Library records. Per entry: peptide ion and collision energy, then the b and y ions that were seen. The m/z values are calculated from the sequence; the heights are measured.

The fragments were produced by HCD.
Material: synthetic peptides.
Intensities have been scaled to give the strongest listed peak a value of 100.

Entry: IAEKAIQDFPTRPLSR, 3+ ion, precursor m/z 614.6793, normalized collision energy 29
487.283 <100> = y8^2
700.886 <87> = y12^2
665.367 <38> = y11^2
829.455 <33> = y14^2
764.933 <30> = y13^2
608.825 <22> = y10^2
185.128 <19> = b2
869.473 <16> = b8
864.973 <14> = y15^2
513.303 <10> = b5
314.171 <6> = b3
544.796 <6> = y9^2
175.119 <5> = y1
413.748 <5> = y7^2
442.266 <5> = b4
472.288 <3> = y4
626.387 <3> = b6
973.558 <2> = y8

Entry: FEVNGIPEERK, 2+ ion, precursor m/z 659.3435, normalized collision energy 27
658.352 <100> = y5
277.118 <58> = b2
828.457 <25> = y7
942.500 <20> = y8
521.288 <17> = y9^2
1041.569 <13> = y9
376.187 <11> = b3
771.436 <8> = y6
432.257 <7> = y3
547.251 <6> = b5
660.335 <5> = b6
303.214 <4> = y2
471.754 <4> = y8^2
585.809 <4> = y10^2
414.732 <3> = y7^2
147.113 <2> = y1
329.680 <2> = y5^2
490.230 <2> = b4
1171.574 <2> = b10

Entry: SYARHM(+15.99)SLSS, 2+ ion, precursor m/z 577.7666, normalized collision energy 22
525.245 <100> = b9^2
481.729 <84> = b8^2
425.187 <19> = b7^2
534.251 <10> = y9^2
193.082 <9> = y2
452.719 <8> = y8^2
615.300 <8> = b5
762.335 <7> = b6
904.431 <5> = y8
962.451 <5> = b8
381.671 <4> = b6^2
393.198 <4> = y4
478.241 <4> = b4
540.233 <4> = y5
251.103 <3> = b2
849.367 <3> = b7
306.166 <2> = y3
677.292 <2> = y6
833.393 <2> = y7
322.140 <1> = b3

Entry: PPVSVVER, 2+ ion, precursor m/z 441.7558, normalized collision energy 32
589.330 <100> = y5
785.452 <99> = y7
393.229 <57> = y7^2
688.399 <45> = y6
175.119 <17> = y1
502.298 <9> = y4
403.230 <8> = y3
195.113 <6> = b2
294.181 <4> = b3
304.162 <2> = y2
381.213 <2> = b4
480.282 <2> = b5
579.350 <2> = b6
708.393 <1> = b7

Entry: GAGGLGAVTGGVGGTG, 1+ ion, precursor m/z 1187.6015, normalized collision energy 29
605.289 <100> = y8
897.479 <68> = b12
583.320 <61> = b8
684.367 <54> = b9
484.251 <43> = b7
798.410 <42> = b11
704.357 <37> = y9
741.389 <28> = b10
356.193 <27> = b5
504.241 <24> = y7
832.416 <22> = y11
1059.543 <19> = y14
954.500 <17> = b13
413.214 <16> = b6
447.220 <15> = y6
1011.522 <14> = b14
1112.569 <13> = b15
775.394 <11> = y10
390.198 <9> = y5
945.500 <6> = y12
291.130 <5> = y4
1002.521 <5> = y13
243.109 <4> = b4

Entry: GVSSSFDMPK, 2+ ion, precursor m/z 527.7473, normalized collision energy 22
898.398 <100> = y8
157.097 <42> = b2
449.702 <22> = y8^2
724.333 <22> = y6
811.365 <22> = y7
244.166 <12> = y2
244.129 <11> = b3
637.301 <9> = y5
375.206 <4> = y3
490.233 <4> = y4
147.113 <2> = y1
331.161 <2> = b4
499.237 <2> = y9^2
418.193 <1> = b5
680.289 <1> = b7

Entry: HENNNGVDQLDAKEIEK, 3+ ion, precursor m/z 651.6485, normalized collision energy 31
666.259 <100> = b6
832.441 <87> = y7
333.633 <61> = b6^2
765.327 <57> = b7
880.354 <47> = b8
945.525 <40> = y8
1188.611 <40> = y10
267.109 <35> = b2
1008.413 <35> = b9
147.113 <33> = y1
594.809 <33> = y10^2
305.122 <31> = b5^2
717.414 <31> = y6
782.853 <23> = b14^2
843.918 <22> = y15^2
908.440 <20> = y16^2
518.282 <19> = y4
359.211 <18> = y6^2
609.238 <17> = b5
276.155 <16> = y2
495.195 <16> = b4
389.239 <15> = y3
537.295 <15> = y9^2
383.167 <14> = b7^2
473.266 <14> = y8^2
416.724 <13> = y7^2
440.681 <13> = b8^2
1073.584 <13> = y9
903.916 <10> = b16^2
839.395 <8> = b15^2
1236.524 <7> = b11
381.152 <6> = b3
561.252 <6> = b10^2
672.854 <6> = y12^2
1121.497 <6> = b10
1307.561 <6> = b12
729.875 <5> = y13^2
644.343 <4> = y11^2
786.897 <4> = y14^2
504.710 <3> = b9^2
1344.701 <3> = y12

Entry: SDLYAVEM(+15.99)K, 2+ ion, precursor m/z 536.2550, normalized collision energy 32
593.296 <100> = y5
756.360 <76> = y6
316.150 <51> = b3
203.066 <48> = b2
522.259 <41> = y4
294.148 <37> = y2
423.191 <22> = y3
869.444 <16> = y7
147.113 <6> = y1
378.683 <4> = y6^2
479.214 <4> = b4
550.251 <4> = b5
435.225 <3> = y7^2
984.471 <2> = y8

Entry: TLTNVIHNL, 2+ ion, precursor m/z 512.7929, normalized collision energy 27
810.447 <100> = y7
215.139 <43> = b2
383.204 <26> = y3
496.288 <21> = y4
709.399 <19> = y6
595.356 <10> = y5
132.102 <8> = y1
405.727 <7> = y7^2
316.187 <6> = b3
447.246 <5> = b8^2
246.145 <4> = y2
529.298 <4> = b5
390.224 <3> = b7^2
923.531 <3> = y8
430.230 <2> = b4
462.269 <2> = y8^2

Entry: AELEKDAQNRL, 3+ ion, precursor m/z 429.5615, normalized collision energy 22
543.799 <100> = y9^2
201.087 <21> = b2
487.257 <17> = y8^2
608.320 <17> = y10^2
422.735 <8> = y7^2
402.246 <4> = y3
132.102 <3> = y1
716.369 <3> = y6
530.305 <2> = y4
601.342 <2> = y5
844.464 <2> = y7
314.171 <1> = b3

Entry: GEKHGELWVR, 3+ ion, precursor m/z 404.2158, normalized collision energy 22
460.267 <100> = y3
512.788 <51> = y8^2
376.190 <45> = b7^2
319.648 <44> = b6^2
573.351 <43> = y4
274.187 <36> = y2
448.741 <32> = y7^2
187.071 <20> = b2
638.289 <19> = b6
287.179 <15> = y4^2
469.230 <14> = b8^2
175.119 <13> = y1
226.616 <13> = b4^2
452.225 <12> = b4
230.637 <11> = y3^2
759.415 <11> = y6
751.373 <8> = b7
255.127 <6> = b5^2
702.393 <6> = y5
577.309 <5> = y9^2
509.247 <4> = b5
380.211 <3> = y6^2
518.764 <3> = b9^2
896.474 <2> = y7

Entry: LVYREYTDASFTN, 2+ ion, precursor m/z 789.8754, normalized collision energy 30
234.108 <100> = y2
1198.574 <81> = b10
1040.505 <60> = b8
133.061 <49> = y1
1345.642 <45> = b11
1111.542 <39> = b9
213.160 <22> = b2
824.430 <17> = b6
925.478 <17> = b7
723.849 <11> = b12^2
381.177 <10> = y3
520.756 <9> = b8^2
599.791 <9> = b10^2
1446.690 <8> = b12
532.324 <7> = b4
661.367 <6> = b5
556.275 <5> = b9^2
1366.591 <5> = y11
468.209 <4> = y4
539.246 <3> = y5

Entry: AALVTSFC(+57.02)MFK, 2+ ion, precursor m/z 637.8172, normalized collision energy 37
256.166 <100> = b3
920.400 <91> = y7
585.252 <41> = y4
143.081 <40> = b2
294.181 <37> = y2
819.353 <36> = y6
425.222 <33> = y3
1019.469 <32> = y8
732.321 <26> = y5
147.113 <19> = y1
355.234 <4> = b4
1132.553 <4> = y9

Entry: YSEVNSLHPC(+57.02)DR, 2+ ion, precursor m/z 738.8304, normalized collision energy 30
547.229 <100> = y4
684.288 <48> = y5
998.447 <39> = y8
930.432 <23> = b8
884.404 <21> = y7
380.145 <17> = b3
797.372 <14> = y6
1097.516 <12> = y9
175.119 <11> = y1
549.261 <11> = y9^2
657.299 <11> = y11^2
251.103 <8> = b2
613.783 <8> = y10^2
479.214 <7> = b4
499.727 <7> = y8^2
1226.558 <4> = y10
450.177 <3> = y3
680.289 <3> = b6
793.373 <3> = b7
290.146 <1> = y2
442.706 <1> = y7^2
593.257 <1> = b5
1302.542 <1> = b11